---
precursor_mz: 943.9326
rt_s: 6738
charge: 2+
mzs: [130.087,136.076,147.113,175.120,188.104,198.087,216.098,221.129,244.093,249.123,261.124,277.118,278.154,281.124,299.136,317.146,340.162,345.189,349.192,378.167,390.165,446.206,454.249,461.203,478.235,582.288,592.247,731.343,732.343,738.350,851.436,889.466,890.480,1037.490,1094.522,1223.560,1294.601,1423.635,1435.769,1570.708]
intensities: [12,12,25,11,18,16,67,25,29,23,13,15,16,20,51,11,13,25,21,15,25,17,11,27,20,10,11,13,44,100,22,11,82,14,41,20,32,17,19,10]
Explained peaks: 130.09 [y1-NH3]; 136.08 [immonium Y]; 147.11 [y1]; 188.10 [a2]; 198.09 [b2-H2O]; 216.10 [b2]; 221.13 [TF-CO internal]; 244.09 [EGG internal]; 249.12 [TF internal]; 261.12 [y2-NH3]; 277.12 [FE internal]; 278.15 [y2]; 299.14 [b3-H2O]; 317.15 [b3]; 349.19 [y3]; 378.17 [TFE internal]; 390.17 [PYE internal]; 446.21 [b4-H2O]; 461.20 [y4-NH3]; 478.24 [y4]; 592.25 [PYEAM internal]; 738.35 [y6]; 851.44 [y7]; 1037.49 [y9]; 1094.52 [y10]; 1223.56 [y11]; 1294.60 [y12]; 1423.64 [y13]; 1570.71 [y14]
Leading candidate: NTTFEAEGGELPYEAMK, 99%
Modified residues: none; Mass error: +5.4 ppm; Explained intensity: 74%; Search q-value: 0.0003; Protein: Protein unc-87 (unc-87, P37806); Neutral mass: 1885.851 Da; Residues whose order the peaks leave open: N1-T2, G9-E10, P12-Y13

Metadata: Species listed for the study: Caenorhabditis elegans and Homo sapiens. Cleaved with trypsin. Tandem mass spectra were obtained on Q Exactive HF by means of HCD fragmentation.